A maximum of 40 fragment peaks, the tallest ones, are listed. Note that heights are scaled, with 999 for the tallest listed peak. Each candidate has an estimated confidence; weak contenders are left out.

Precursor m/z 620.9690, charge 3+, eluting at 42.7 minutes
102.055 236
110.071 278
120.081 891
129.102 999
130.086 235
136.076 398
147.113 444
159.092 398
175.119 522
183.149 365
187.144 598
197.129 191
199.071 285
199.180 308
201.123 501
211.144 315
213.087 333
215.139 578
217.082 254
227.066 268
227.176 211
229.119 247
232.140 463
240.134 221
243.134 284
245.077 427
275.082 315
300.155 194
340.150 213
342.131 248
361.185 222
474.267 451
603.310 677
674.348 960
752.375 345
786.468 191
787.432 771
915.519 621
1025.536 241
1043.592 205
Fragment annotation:
175.119,y1 +R
232.140,y2 +G
361.185,y3 +E
474.267,y4 +L
603.310,y5 +E
674.348,y6 +A
787.432,y7 +L
915.519,y8 +K
1043.592,y9 +Q
752.375,y13^2
245.077,b2 +ED
227.066,b2-H2O
340.150,b3-H2O
102.055,a1
217.082,a2
201.123,int DL-CO
215.139,int EL-CO
229.119,int DL
243.134,int EL
275.082,int GGC(+57.02)
300.155,int LEG
159.092,Imm-W
Top hit: EDLGGC(+57.02)WQKLAELEGR [99%]
Modified residues: carbamidomethylation on C6 | Precursor error: +0.8 ppm | Explained intensity: 58%

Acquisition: Sample conditions: run type: standard. Precursors were fragmented using HCD. The peptides are synthetic standards.